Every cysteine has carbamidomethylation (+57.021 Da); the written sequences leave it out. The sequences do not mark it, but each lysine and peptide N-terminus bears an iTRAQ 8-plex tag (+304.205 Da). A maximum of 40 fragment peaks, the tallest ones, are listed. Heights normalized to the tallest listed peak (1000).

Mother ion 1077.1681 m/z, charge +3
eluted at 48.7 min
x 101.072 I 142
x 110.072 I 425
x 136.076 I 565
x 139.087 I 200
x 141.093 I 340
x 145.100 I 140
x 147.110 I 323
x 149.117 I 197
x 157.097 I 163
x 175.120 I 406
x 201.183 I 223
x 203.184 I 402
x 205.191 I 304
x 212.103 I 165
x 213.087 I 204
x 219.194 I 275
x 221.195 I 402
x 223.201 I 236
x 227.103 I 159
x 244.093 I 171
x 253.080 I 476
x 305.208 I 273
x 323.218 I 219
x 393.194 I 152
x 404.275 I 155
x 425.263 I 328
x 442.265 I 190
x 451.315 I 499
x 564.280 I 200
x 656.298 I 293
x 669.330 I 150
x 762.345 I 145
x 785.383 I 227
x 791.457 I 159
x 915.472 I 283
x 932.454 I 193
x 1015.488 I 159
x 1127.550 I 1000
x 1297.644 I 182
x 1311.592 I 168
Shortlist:
1. HNNDFTYDQTNYDGLPDFVEDLHR: very likely
Modified residues: only the fixed ones
Formula: C135[13C]7H201N38[15N]O48
Calculated monoisotopic mass: 3228.4691 Da
Share of listed intensity explained: 51%
Bonds covered: 10 of 23
From protein: Putative lysosomal alpha-glucosidase-like (C7M84_015580, A0A423SQ98)
Protein positions: 84-107
Organism: Penaeus vannamei
Neutral mass: 3228.482 Da
What each peak is:
y9+ 1127.550
Y immonium 136.076
H immonium 110.072
y1+ 175.120
y3+ 425.263
b8++ 656.298
y7+ 915.472
b4+ 785.383
internal-PD 213.087
y9++ 564.280
b5+ 932.454
b1+ 442.265
y11+ 1297.644
internal-DQ 244.093
b8+ 1311.592
b6-H2O+ 1015.488
b4++ 393.194
y5+ 669.330
b10-NH3++ 762.345
Q immonium 101.072

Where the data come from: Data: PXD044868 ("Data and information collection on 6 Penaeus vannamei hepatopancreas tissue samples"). Source organism: Penaeus vannamei. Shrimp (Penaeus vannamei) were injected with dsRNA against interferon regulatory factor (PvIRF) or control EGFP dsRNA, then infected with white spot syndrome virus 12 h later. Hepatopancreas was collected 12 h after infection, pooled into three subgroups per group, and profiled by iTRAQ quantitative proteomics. Sample details: material: hepatopancreas; treatment: white spot syndrome virus infection; time: 12 h post infection. The protease here was trypsin. The instrument was Q Exactive HF.